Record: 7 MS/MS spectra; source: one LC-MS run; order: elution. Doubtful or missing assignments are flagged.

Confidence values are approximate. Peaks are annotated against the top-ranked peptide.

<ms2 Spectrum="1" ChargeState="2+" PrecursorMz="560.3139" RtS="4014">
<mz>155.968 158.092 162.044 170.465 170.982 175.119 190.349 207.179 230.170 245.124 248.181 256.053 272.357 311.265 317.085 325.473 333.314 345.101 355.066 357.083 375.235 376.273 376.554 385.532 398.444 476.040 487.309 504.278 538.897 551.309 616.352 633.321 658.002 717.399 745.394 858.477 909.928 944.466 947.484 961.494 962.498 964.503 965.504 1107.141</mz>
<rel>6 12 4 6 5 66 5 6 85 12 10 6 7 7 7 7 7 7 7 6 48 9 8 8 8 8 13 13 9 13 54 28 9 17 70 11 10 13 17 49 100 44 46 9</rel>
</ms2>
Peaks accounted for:
mz,ion
230.170,intact tag
745.394,b4
175.119,y1
616.352,b3
375.235,y3
633.321,y5
717.399,a4
551.309,precursor-H2O²⁺
504.278,y4
487.309,b2
158.092,y1-NH3
245.124,y2-NH3
858.477,b5
What it could be:
1) K[TMT6plex]EEELSR - 0.60
2) [TMT6plex]-KEEELSR - 0.10

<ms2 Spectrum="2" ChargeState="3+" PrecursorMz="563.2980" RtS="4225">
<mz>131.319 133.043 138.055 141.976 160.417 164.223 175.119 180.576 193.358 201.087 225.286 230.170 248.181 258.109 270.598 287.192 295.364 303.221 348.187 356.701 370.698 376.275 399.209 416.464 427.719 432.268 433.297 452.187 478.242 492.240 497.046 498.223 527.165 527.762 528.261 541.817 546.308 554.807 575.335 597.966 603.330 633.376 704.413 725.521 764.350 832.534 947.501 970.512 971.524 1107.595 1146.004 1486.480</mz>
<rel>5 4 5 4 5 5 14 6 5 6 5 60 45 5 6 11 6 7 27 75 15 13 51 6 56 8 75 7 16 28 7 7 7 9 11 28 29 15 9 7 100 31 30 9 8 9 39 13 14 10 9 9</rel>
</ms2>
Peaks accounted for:
mz,ion
603.330,b4
433.297,y2
230.170,intact tag
427.719,b7²⁺
399.209,b6²⁺
947.501,y8
633.376,y4
704.413,y5
546.308,b3
492.240,b8²⁺
370.698,b5²⁺
376.275,y1
528.261,b9²⁺ isotope
527.762,b9²⁺
575.335,a4
432.268,b2
303.221,a1
201.087,EA internal
258.109,GEA internal
What it could be:
1) [TMT6plex]-TTNGHGGEAAEGK[TMT6plex] selected as M+1 - 0.99

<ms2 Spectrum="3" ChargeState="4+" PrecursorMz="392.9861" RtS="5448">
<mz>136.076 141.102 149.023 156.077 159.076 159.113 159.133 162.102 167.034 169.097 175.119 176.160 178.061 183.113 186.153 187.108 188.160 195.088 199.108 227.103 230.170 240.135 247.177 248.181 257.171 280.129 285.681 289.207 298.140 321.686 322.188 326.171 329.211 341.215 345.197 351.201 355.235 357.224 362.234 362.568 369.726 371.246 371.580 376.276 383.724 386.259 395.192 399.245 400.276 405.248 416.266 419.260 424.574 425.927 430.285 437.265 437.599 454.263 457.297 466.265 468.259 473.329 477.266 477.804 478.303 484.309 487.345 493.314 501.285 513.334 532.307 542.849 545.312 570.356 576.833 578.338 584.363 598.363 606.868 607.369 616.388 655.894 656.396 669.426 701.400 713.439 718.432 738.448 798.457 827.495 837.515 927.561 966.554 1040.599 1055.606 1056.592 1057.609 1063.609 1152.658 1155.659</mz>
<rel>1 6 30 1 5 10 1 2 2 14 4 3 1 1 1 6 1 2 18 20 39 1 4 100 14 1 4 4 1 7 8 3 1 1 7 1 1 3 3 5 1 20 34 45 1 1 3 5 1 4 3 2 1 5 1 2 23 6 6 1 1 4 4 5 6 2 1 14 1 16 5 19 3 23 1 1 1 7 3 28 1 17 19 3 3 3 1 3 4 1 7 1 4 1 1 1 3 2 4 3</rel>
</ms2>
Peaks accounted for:
mz,ion
376.276,y1
230.170,intact tag
570.356,y3
513.334,y2
257.171,y2²⁺
837.515,y6-H2O
532.307,y8-H2O²⁺
1152.658,y9
285.681,y3²⁺
966.554,y7-H2O
669.426,y4
738.448,y5-H2O
1063.609,y8-H2O
419.260,y6-H2O²⁺
584.363,b4
576.833,y9²⁺
369.726,y5-H2O²⁺
What it could be:
1) [TMT6plex]-VSAPEVSVGHK[TMT6plex] selected as M+1 - 0.99

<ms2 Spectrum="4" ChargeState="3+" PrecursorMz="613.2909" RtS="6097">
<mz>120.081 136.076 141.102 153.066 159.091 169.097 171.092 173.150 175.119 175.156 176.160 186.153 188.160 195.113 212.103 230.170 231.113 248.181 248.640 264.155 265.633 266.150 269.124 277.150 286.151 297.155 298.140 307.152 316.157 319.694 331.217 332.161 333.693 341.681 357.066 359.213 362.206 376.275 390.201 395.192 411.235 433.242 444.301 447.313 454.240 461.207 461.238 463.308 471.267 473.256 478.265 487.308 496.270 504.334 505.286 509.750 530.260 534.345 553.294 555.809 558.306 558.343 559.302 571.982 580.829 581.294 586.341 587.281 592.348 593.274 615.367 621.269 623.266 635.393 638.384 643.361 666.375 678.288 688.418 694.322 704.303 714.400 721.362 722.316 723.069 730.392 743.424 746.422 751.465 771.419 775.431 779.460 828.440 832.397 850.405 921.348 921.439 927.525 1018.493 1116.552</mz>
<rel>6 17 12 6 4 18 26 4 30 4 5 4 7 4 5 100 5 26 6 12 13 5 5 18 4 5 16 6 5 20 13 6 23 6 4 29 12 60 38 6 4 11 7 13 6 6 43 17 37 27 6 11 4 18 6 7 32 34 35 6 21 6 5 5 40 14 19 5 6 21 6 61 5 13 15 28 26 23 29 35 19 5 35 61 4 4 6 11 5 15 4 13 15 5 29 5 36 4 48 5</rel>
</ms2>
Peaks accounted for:
mz,ion
230.170,intact tag
621.269,b3
722.316,b4
1018.493,y9
461.238,b2
390.201,b1
471.267,y4
921.439,y8
694.322,a4
721.362,y6
175.119,y1
850.405,y7
593.274,a3
704.303,b4-H2O
136.076,immonium Y
298.140,PAE internal
362.206,a1
433.242,a2
509.750,y9²⁺
454.240,y4-NH3
395.192,PPAE internal
297.155,PAQ internal
832.397,y7-H2O
266.150,PPA internal
286.151,y2-NH3
What it could be:
1) [TMT6plex]-C[Carbamidomethyl]AC[Carbamidomethyl]TPPAEYSPAQR selected as M+1 - 0.99

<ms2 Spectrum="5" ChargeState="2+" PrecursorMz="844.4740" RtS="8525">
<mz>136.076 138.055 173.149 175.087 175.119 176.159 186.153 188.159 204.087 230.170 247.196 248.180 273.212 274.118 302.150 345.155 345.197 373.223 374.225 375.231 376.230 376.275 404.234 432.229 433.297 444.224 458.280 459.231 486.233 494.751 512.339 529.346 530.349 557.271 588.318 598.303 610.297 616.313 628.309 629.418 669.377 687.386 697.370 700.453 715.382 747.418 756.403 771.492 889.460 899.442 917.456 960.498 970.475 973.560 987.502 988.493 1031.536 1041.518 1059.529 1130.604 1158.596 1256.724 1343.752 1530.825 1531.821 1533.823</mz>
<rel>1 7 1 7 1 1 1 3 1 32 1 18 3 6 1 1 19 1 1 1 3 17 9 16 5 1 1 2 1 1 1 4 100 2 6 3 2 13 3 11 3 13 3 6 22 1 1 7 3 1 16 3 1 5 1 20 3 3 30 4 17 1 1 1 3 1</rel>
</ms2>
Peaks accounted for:
mz,ion
530.349,y3
230.170,intact tag
1059.529,b8
715.382,b5
988.493,b7
345.197,b1
376.275,y1
1158.596,b9
917.456,b6
432.229,b2
616.313,b4
687.386,a5
629.418,y4
404.234,a2
771.492,y6
700.453,y5
588.318,a4
274.118,W[Oxidation]A internal
433.297,y2
973.560,y7
1130.604,a9
960.498,a7
1031.536,a8
697.370,b5-H2O
628.309,PSVW[Oxidation]AA internal
598.303,b4-H2O
889.460,a6
1041.518,b8-H2O
557.271,PSVW[Oxidation]A internal
486.233,PSVW[Oxidation] internal
1256.724,y10
345.155,W[Oxidation]AA internal
444.224,VW[Oxidation]AA internal
1343.752,y11
970.475,b7-H2O
512.339,y3-H2O
899.442,b6-H2O
302.150,VW[Oxidation] internal
What it could be:
1) [TMT6plex]-DSPSVW[Oxidation]AAVPGK[TMT6plex] - 0.90

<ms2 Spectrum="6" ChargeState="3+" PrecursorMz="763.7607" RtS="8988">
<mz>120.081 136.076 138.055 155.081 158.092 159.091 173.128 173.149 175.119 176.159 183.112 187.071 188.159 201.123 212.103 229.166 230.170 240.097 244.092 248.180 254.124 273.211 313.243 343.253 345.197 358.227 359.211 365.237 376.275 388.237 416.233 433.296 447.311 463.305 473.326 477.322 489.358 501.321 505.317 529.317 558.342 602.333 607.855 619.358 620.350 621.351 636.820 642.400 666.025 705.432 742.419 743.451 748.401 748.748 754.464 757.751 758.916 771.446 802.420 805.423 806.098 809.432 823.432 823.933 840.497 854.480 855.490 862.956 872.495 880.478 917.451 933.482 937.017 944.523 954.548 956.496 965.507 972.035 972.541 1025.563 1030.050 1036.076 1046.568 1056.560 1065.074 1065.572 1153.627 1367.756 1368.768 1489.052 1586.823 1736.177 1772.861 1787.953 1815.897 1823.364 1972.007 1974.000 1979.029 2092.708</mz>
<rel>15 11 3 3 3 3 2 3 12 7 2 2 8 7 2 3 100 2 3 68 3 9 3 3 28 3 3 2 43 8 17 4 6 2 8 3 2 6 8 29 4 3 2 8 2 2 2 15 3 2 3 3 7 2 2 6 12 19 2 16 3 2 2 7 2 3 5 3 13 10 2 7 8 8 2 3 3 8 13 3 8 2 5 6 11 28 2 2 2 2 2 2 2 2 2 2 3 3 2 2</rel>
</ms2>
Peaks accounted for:
mz,ion
230.170,intact tag
376.275,y1
529.317,b3
345.197,b1
771.446,b5
416.233,b2
805.423,y5
642.400,b4
972.541,y15²⁺ isotope
872.495,b6
758.916,y11²⁺
619.358,y3
388.237,a2
505.317,y2
972.035,y15²⁺
933.482,y6
823.933,y12²⁺ isotope
748.401,y4
501.321,a3
1046.568,y7
855.490,b6-H2O isotope
854.480,b6-H2O
602.333,y3-NH3
956.496,b15²⁺
743.451,a5
823.432,y12²⁺
621.351,b9²⁺
What it could be:
1) [TMT6plex]-DALLETVNRLQGENEK[TMT6plex] selected as M+2 - 0.99

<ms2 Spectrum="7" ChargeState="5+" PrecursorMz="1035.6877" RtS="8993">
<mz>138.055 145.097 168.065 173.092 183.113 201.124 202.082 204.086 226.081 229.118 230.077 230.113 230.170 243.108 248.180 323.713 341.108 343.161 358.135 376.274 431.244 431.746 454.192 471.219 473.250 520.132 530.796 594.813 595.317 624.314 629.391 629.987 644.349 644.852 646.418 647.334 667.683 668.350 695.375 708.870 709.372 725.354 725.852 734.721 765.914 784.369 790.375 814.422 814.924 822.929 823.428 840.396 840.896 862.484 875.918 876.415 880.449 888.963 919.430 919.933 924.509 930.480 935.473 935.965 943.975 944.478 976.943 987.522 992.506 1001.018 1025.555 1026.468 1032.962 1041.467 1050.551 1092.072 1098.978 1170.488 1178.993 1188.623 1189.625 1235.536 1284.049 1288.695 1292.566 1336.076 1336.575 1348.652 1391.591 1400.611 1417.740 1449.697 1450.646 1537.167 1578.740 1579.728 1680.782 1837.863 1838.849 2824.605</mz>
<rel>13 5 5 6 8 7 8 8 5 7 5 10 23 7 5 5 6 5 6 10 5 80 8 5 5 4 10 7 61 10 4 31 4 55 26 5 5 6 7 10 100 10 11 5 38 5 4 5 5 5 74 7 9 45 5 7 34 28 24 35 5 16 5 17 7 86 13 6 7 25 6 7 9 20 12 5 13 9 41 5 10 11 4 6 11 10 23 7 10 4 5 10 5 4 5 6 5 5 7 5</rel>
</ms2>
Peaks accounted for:
mz,ion
709.372,b8²⁺
944.478,b12²⁺
431.746,b3²⁺
823.428,b10²⁺
595.317,b6²⁺
644.852,b7²⁺
862.484,b3
1178.993,y17²⁺
765.914,b9²⁺
919.933,y13²⁺ isotope
880.449,b11²⁺
646.418,y3
1001.018,b13²⁺
919.430,y13²⁺
1336.575,y20²⁺
230.170,intact tag
1041.467,y15²⁺
935.965,b12-NH3²⁺
1098.978,y16²⁺
976.943,y14²⁺
1050.551,b14²⁺
1235.536,y18²⁺
725.852,y9²⁺ isotope
1391.591,y21-H2O²⁺
1449.697,y9
376.274,y1
530.796,b5²⁺
1189.625,b6
230.113,TQ internal
725.354,y9²⁺
1170.488,y17-NH3²⁺
1032.962,y15-NH3²⁺
840.896,y11²⁺ isotope
202.082,DN-CO internal
183.113,VT-H2O internal
1348.652,y8
594.813,y7²⁺
201.124,VT internal
229.118,EV internal
992.506,b13-NH3²⁺
876.415,y12²⁺ isotope
243.108,NQ internal
840.396,y11²⁺
173.092,TA internal
358.135,DNQ internal
1025.555,y6
1288.695,b7
1837.863,y13
1092.072,b15-H2O²⁺
814.924,b10-H2O²⁺ isotope
145.097,TA-CO internal
875.918,y12²⁺
814.422,b10-H2O²⁺
1188.623,y7
471.219,LDNQ internal
230.077,DN internal
343.161,LDN internal
323.713,y3²⁺
1578.740,y10
924.509,y5
935.473,b12-H2O²⁺
1417.740,b8
520.132,C[Carbamidomethyl]DED internal
629.391,y3-NH3
1537.167,y24²⁺
1284.049,y19-H2O²⁺
What it could be:
1) [TMT6plex]-K[TMT6plex]C[Carbamidomethyl]DPTEVELDNQIVTATQSN[Deamidated]IC[Carbamidomethyl]DEDSATETC[Carbamidomethyl]YTYDRNK[TMT6plex] selected as M+2 - 0.40
2) [TMT6plex]-K[TMT6plex]C[Carbamidomethyl]DPTEVELDNQIVTATQ[Deamidated]SNIC[Carbamidomethyl]DEDSATETC[Carbamidomethyl]YTYDRNK[TMT6plex] selected as M+2 - 0.40
3) [TMT6plex]-K[TMT6plex]C[Carbamidomethyl]DPTEVELDNQIVTATQSNIC[Carbamidomethyl]DEDSATETC[Carbamidomethyl]YTYDRNK[TMT6plex] selected as M+3 - 0.10

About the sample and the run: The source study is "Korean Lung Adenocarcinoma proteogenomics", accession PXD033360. The material is from Homo sapiens. Conditions of this sample: material: lung tissue; clinical group: never-smoker lung adenocarcinoma without EGFR or ALK alteration; extract: tryptic peptides, high-pH reversed-phase fraction, global proteome; fraction: 21. The protease here was trypsin. MS instrument: Q Exactive | fragmentation: HCD.